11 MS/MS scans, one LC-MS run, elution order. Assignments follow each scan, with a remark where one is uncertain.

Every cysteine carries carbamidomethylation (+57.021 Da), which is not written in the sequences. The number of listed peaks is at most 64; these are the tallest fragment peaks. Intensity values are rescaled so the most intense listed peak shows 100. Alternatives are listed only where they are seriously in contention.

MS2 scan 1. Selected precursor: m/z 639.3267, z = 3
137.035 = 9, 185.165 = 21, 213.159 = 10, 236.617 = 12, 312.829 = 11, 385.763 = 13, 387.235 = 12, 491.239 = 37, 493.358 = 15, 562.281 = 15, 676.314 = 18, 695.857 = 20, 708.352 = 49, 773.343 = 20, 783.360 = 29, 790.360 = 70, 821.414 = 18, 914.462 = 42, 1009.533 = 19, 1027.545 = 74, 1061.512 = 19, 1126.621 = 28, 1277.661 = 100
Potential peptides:
1. ETEGRIDILVNNAGVCR 90%
PTMs: only the fixed ones
Formula: C78H134N26O28S
Bond coverage: 6 of 16
Order not fixed by the main ion series: E1-I8, G14-R17
Annotated peaks:
- 185.165: int. LV-CO
- 213.159: int. LV
- 491.239: y(4)
- 562.281: y(5)
- 676.314: y(6)
- 773.343: y(7)-NH3
- 783.360: b(7)-H2O
- 790.360: y(7)
- 914.462: b(8)
- 1009.533: b(9)-H2O
- 1027.545: b(9)
- 1126.621: b(10)

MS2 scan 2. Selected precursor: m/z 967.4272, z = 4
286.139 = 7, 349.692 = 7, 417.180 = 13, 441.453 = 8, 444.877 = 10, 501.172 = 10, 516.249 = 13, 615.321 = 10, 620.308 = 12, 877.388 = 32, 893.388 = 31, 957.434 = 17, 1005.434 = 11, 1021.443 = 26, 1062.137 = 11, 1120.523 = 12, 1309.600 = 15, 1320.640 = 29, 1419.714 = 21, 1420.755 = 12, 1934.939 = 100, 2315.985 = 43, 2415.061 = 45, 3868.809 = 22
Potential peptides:
1. VIDHYENPRNVGSFDNNDDNVGSGMVGAPACGDVM[Oxidation]K 60%
2. other 40%
Annotated peaks:
- 893.388: y(8)
- 1005.434: y(20)++
- 1021.443: y(10)
- 1120.523: y(11)
- 1320.640: b(11)-NH3
- 2315.985: b(20)
- 2415.061: b(21)

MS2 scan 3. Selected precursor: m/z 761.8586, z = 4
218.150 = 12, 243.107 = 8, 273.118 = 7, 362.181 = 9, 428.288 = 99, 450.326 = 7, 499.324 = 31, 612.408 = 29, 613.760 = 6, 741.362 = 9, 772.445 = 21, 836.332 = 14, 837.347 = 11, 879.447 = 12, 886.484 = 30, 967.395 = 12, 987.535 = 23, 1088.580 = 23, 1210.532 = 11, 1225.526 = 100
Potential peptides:
1. GANFDKYEGQDIVSNASCTTNCLAPLAK 90%
PTMs: only the fixed ones
Formula: C128H202N36O46S2
Bond coverage: 10 of 27
Order not fixed by the main ion series: G1-N3, F4-D11, I12-C18, P25-L26, A27-K28
Annotated peaks:
- 218.150: y(2)
- 243.107: b(3)
- 273.118: int. SNA
- 428.288: y(4)
- 499.324: y(5)
- 612.408: y(6)
- 772.445: y(7)
- 886.484: y(8)
- 987.535: y(9)
- 1088.580: y(10)
- 1225.526: b(11)

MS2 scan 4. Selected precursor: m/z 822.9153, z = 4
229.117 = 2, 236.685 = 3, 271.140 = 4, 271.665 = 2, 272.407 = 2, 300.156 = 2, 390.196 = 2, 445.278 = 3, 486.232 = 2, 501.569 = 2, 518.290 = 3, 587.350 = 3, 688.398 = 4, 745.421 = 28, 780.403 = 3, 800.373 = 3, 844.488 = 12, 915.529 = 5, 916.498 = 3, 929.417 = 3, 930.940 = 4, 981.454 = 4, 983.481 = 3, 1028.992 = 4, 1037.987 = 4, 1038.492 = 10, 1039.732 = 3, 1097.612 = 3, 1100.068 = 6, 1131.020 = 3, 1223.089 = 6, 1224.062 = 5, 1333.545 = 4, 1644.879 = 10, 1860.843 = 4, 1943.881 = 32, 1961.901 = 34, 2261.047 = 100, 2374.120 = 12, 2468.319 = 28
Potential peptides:
1. DAGYTAVISHRSGETEDATIADLAVGTAAGQIK 90%
PTMs: none
Formula: C139H226N40O52
Bond coverage: 10 of 32
Order not fixed by the main ion series: D1-A18, A21-D22, G30-K33
Annotated peaks:
- 229.117: int. DL
- 300.156: int. IAD
- 445.278: y(4)
- 587.350: y(6)
- 688.398: y(7)
- 745.421: y(8)
- 844.488: y(9)
- 915.529: y(10)
- 930.940: b(18)++
- 981.454: b(19)++
- 1028.992: b(20)-H2O++
- 1037.987: b(20)++
- 1131.020: b(22)++
- 1223.089: b(24)++
- 1860.843: b(18)
- 1943.881: b(19)-H2O
- 1961.901: b(19)
- 2261.047: b(22)
- 2374.120: b(23)

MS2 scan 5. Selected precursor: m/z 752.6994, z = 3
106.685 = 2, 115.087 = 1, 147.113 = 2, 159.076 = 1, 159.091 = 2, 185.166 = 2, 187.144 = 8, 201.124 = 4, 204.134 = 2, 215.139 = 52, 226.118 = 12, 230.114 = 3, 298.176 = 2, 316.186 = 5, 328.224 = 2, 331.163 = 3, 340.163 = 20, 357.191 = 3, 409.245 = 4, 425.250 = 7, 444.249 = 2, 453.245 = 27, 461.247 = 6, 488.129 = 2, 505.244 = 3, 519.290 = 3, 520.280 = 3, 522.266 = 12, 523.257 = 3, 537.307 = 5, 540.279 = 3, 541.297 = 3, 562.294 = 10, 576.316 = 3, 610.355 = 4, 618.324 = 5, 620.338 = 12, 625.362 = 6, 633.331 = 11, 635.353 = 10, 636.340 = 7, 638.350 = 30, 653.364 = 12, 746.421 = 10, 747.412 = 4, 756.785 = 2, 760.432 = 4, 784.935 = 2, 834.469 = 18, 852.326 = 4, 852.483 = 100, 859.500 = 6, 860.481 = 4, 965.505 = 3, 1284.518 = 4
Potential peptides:
1. LTGDSAEYTCDALIIATGASAR 90%
PTMs: only the fixed ones
Formula: C94H154N26O36S
Bond coverage: 6 of 21
Order not fixed by the main ion series: L1-T2, G3-L13, G18-R22
Annotated peaks:
- 187.144: a(2)
- 215.139: b(2)
- 230.114: int. ATG
- 461.247: y(5)
- 562.294: y(6)
- 633.331: y(7)
- 746.421: y(8)
- 859.500: y(9)

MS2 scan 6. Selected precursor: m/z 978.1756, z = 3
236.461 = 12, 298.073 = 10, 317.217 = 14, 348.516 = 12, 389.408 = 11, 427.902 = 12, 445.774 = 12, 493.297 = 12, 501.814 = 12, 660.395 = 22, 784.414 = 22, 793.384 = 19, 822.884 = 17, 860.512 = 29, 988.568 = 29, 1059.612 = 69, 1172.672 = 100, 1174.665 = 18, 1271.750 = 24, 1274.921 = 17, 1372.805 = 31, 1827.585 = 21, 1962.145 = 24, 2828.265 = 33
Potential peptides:
1. EVASKANDAAGDGTTTATVLAQSIITEGLK 90%
PTMs: none
Formula: C123H210N34O48
Bond coverage: 8 of 29
Order not fixed by the main ion series: E1-A17, S23-I24, I25-E27, G28-K30
Annotated peaks:
- 317.217: y(3)
- 660.395: y(6)
- 822.884: b(18)-NH3++
- 860.512: y(8)
- 988.568: y(9)
- 1059.612: y(10)
- 1172.672: y(11)
- 1271.750: y(12)
- 1372.805: y(13)

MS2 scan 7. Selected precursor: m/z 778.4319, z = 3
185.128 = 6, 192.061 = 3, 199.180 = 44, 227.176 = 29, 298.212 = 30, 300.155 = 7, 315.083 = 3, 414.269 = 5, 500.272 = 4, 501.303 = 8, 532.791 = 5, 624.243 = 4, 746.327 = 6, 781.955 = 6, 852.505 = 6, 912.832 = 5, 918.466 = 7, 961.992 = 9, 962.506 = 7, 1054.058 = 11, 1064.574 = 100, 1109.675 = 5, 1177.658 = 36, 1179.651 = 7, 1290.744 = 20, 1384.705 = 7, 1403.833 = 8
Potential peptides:
1. LIAIDMDGTLLLPDHTISPAVK 90%
PTMs: none
Formula: C105H177N25O32S
Bond coverage: 9 of 21
Order not fixed by the main ion series: D5-T9, P13-I17, P19-K22
Annotated peaks:
- 185.128: int. IA
- 199.180: a(2)
- 227.176: b(2)
- 298.212: b(3)
- 300.155: int. AID
- 414.269: y(4)
- 501.303: y(5)
- 532.791: y(10)++
- 961.992: y(18)++
- 1054.058: y(20)++
- 1064.574: y(10)
- 1177.658: y(11)
- 1290.744: y(12)
- 1403.833: y(13)

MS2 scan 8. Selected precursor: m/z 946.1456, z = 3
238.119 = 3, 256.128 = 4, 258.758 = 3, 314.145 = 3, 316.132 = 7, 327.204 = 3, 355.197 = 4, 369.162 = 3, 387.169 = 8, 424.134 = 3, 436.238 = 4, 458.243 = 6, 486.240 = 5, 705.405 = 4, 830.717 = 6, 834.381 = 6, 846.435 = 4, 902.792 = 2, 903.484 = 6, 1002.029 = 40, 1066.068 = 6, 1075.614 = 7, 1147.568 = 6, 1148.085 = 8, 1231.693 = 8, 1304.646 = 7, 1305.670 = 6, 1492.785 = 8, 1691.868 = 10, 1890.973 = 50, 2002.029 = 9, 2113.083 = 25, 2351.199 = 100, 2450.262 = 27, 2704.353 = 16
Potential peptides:
1. MPSAVGYQPTLAEEMGVLQERITSTK 90%
PTMs: none
Formula: C122H202N32O41S2
Bond coverage: 11 of 25
Order not fixed by the main ion series: M1-P2, P9-L11, A12-M15, G16-V17, L18-I22, T23-K26
Annotated peaks:
- 238.119: int. PSA-H2O
- 256.128: int. PSA
- 316.132: b(3)
- 355.197: int. PSAV
- 369.162: b(4)-H2O
- 387.169: b(4)
- 436.238: y(4)
- 458.243: a(5)
- 486.240: b(5)
- 834.381: b(8)
- 846.435: y(15)++
- 1002.029: y(18)++
- 1066.068: y(19)++
- 1075.614: y(9)
- 1147.568: y(20)++
- 1231.693: y(11)
- 1304.646: y(24)++
- 1691.868: y(15)
- 2113.083: y(19)-H2O
- 2351.199: y(21)
- 2450.262: y(22)

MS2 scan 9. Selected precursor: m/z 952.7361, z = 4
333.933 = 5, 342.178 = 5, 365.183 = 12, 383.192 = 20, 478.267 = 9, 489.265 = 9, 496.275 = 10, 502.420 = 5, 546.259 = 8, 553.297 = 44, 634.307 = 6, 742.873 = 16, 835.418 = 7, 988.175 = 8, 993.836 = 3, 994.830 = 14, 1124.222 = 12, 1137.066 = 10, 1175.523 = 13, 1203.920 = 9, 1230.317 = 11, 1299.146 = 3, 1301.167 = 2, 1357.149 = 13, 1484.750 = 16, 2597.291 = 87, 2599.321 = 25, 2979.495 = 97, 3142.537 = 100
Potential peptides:
1. [Gln->pyro-Glu]-QIASLGIYPAVDPLDSTSRQLDPLVVGQEHYDTAR 60%
2. other 40%
Annotated peaks:
- 365.183: b(4)-H2O
- 383.192: b(4)
- 478.267: b(5)-H2O
- 496.275: b(5)
- 553.297: b(6)
- 742.873: y(13)++
- 993.836: y(27)+++
- 1299.146: y(23)++
- 1484.750: y(13)
- 2597.291: y(23)
- 2979.495: y(27)
- 3142.537: y(28)

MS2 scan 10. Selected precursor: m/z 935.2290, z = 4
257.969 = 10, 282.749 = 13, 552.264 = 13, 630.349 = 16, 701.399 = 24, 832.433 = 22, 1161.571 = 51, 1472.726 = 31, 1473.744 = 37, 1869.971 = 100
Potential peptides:
1. YTLAGTEVSALLGRMPSAVGYQPTLAEEMGVLQER 60%
2. other 40%
Annotated peaks:
- 701.399: y(6)
- 832.433: y(7)
- 1161.571: y(10)
- 1472.726: y(13)

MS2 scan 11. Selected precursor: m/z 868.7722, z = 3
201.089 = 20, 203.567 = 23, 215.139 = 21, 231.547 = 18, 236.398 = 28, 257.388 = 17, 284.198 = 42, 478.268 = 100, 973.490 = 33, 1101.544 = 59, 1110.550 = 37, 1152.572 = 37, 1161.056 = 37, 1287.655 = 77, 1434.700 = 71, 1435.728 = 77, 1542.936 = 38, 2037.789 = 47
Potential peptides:
1. GLLTEAELDDIFSVQNLMHPAYK 90%
PTMs: none
Formula: C117H182N28O37S
Bond coverage: 7 of 22
Order not fixed by the main ion series: G1-L3, E5-I11, S13-V14, N16-H19, P20-K23
Annotated peaks:
- 201.089: int. EA
- 215.139: int. LT
- 284.198: b(3)
- 478.268: y(4)
- 973.490: y(8)
- 1101.544: y(9)
- 1110.550: y(19)++
- 1152.572: b(11)-H2O
- 1161.056: y(20)++
- 1287.655: y(11)
- 1434.700: y(12)

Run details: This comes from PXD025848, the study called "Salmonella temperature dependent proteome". Sample from Salmonella enterica subsp. enterica serovar Typhimurium str. 14028S. The sample: strain: 14028s (NCTC 12023); genotype: wild type; material: whole cell lysate; treatment: growth temperature 20 °C; medium: LB medium. For digestion, trypsin was used. MS instrument: Q Exactive.